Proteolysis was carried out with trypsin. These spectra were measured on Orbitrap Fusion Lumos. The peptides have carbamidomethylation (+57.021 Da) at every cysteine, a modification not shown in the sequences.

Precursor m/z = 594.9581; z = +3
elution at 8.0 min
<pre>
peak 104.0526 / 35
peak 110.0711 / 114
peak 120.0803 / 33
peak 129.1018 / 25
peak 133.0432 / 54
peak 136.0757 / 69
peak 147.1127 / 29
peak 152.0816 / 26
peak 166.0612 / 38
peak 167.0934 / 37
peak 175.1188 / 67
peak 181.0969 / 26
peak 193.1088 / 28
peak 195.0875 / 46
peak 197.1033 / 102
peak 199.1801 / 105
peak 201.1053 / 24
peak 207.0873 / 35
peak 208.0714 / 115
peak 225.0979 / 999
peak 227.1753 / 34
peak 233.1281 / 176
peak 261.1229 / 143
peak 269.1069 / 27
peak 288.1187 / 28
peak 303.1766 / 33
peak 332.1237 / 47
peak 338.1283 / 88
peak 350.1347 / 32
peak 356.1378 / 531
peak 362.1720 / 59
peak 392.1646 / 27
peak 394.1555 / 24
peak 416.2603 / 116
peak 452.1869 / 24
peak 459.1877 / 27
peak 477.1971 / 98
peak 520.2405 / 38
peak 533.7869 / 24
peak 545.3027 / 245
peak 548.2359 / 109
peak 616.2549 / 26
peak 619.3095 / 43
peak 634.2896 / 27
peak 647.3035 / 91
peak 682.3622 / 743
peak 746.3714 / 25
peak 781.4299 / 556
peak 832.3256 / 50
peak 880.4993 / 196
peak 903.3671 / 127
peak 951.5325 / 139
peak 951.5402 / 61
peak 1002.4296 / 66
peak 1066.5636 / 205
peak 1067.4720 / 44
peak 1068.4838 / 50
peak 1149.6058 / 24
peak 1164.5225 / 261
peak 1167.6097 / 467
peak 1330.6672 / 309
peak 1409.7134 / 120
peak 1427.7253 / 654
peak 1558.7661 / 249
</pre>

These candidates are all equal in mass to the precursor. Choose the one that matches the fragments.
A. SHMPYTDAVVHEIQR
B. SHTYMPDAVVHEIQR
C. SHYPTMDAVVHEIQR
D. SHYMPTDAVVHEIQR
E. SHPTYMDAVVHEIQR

The answer is A. Tally of matched b and y ions: 21 for A, 16 for B, 16 for C, 18 for D and 16 for E.

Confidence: 0.99
Assignments:
imm(M): 104.0526
imm(H): 110.0711
imm(Y): 136.0757
y1: 175.1188
a2: 197.1033
b2-H2O: 207.0873
b2: 225.0979
int PY-CO: 233.1281
int PY: 261.1229
int HM: 269.1069
int TDA: 288.1187
y2: 303.1766
b3-H2O: 338.1283
b3: 356.1378
int PYT: 362.1720
int MPY: 392.1646
y3: 416.2603
b8++: 452.1869
int PYTD: 477.1971
y9++: 533.7869
y4: 545.3027
int PYTDA: 548.2359
b5: 616.2549
int PYTDAV: 647.3035
y5: 682.3622
y6: 781.4299
b7: 832.3256
y7: 880.4993
b8: 903.3671
y8: 951.5402
b9: 1002.4296
y9: 1066.5636
y10-H2O: 1149.6058
y10: 1167.6097
y11: 1330.6672
y12-H2O: 1409.7134
y12: 1427.7253
y13: 1558.7661